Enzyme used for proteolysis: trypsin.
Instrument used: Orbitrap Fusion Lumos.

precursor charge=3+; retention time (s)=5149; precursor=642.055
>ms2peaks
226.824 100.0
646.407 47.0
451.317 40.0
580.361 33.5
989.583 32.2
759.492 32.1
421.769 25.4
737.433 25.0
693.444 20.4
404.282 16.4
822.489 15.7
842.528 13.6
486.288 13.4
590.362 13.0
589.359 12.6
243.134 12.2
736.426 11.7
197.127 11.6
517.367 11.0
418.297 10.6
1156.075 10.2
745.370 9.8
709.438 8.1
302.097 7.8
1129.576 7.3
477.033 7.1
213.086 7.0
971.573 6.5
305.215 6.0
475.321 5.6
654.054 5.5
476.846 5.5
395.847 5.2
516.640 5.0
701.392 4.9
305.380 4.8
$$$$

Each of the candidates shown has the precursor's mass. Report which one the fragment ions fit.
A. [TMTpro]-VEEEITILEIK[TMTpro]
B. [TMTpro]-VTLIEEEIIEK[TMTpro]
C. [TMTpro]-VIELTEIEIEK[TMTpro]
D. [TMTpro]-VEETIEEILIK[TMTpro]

Best fit: C
Matching the b and y ions to the spectrum gives 3 for A, 5 for B, 9 for C and 2 for D.

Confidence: near certain
Peak labels:
- 451.317: y1
- 580.361: y2
- 693.444: y3
- 822.489: y4
- 404.282: b1
- 517.367: b2
- 646.407: b3
- 759.492: b4
- 989.583: b6
- 842.528: b5-H2O
- 971.573: b6-H2O
- 243.134: internal IE
- 305.215: tag ion